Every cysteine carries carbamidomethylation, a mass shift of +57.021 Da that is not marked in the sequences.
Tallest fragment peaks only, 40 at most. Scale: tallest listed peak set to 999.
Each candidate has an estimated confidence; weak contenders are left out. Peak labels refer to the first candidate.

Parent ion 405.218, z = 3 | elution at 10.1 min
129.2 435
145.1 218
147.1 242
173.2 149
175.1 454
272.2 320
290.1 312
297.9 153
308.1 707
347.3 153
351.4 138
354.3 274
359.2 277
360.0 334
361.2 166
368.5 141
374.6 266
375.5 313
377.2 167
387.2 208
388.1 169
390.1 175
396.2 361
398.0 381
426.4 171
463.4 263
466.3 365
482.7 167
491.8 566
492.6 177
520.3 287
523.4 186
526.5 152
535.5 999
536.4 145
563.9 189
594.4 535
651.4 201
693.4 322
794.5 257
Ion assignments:
- 175.1: y1
- 466.3: y3
- 594.4: y4
- 297.9: y4++
- 693.4: y5
- 347.3: y5++
- 794.5: y6
- 398.0: y6++
- 463.4: y7++
- 491.8: y8++
- 535.5: y9++
- 145.1: b2
- 374.6: b8++
- 520.3: b10++
- 482.7: y8-H2O++
- 526.5: y9-H2O++
Call: GSSGMTVKYKR (confidence 99%)
Modifications: none | Chemical formula: C51H88N16O16S | Share of listed intensity explained: 48% | Observed mass: 1212.632 Da

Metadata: Sample: Sus scrofa domesticus. Proteolysis: trypsin. Fragmentation technique: HCD. The fragment scans are low resolution (about ±0.5 m/z).